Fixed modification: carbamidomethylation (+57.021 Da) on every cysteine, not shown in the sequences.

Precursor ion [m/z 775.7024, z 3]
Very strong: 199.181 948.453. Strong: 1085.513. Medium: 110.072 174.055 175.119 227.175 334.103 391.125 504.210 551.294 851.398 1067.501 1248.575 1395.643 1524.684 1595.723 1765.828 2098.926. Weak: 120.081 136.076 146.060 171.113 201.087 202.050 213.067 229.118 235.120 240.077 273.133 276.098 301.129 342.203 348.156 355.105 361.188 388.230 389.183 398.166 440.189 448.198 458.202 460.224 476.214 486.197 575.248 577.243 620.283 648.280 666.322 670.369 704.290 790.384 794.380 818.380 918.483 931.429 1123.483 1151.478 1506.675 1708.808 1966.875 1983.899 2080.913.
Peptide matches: {"LIDW[Dioxidation]GLAEFYHPGQDYNVR": 0.90}
Modifications: dioxidation on W4; Formula: C107H149N27O32; Monoisotopic mass: 2324.0862 Da; Error: -0.4 ppm; Bonds covered: 16 of 18; Stretches of unproven order: N17-V18
Explained peaks: 110.072 = immonium H, 120.081 = immonium F, 136.076 = immonium Y, 171.113 = GL internal, 175.119 = y1, 199.181 = a2, 201.087 = AE internal, 227.175 = b2, 229.118 = ID internal, 235.120 = HP internal, 273.133 = YH-CO internal, 276.098 = W[Dioxidation]G internal, 301.129 = YH internal, 334.103 = DW[Dioxidation] internal, 342.203 = b3, 348.156 = AEF internal, 388.230 = y3, 389.183 = y6-NH3^2+, 391.125 = DW[Dioxidation]G internal, 398.166 = PGQD internal, 448.198 = FYH internal, 504.210 = IDW[Dioxidation]G internal, 551.294 = y4, 577.243 = EFYH internal, 666.322 = y5, 794.380 = y6, 851.398 = y7, 931.429 = y8-NH3, 948.453 = y8, 1067.501 = y9-H2O, 1085.513 = y9, 1248.575 = y10, 1395.643 = y11, 1506.675 = y12-H2O, 1524.684 = y12, 1595.723 = y13, 1708.808 = y14, 1765.828 = y15, 1966.875 = y16-NH3, 1983.899 = y16, 2080.913 = y17-H2O, 2098.926 = y17

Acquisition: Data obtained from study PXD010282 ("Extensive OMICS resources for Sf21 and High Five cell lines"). The study covers Spodoptera frugiperda and Trichoplusia ni. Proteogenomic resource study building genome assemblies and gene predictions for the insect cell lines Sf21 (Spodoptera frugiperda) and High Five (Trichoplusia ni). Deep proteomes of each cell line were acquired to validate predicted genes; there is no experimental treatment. Recorded for this sample: strain: Sf21; material: cells; extract: tryptic peptides, high pH reversed-phase prefractionated; method: MaxQuant Andromeda peak list, HCD FTMS. Proteins were digested with trypsin. Fragment peaks have been charge-reduced to 1+ wherever their charge could be determined.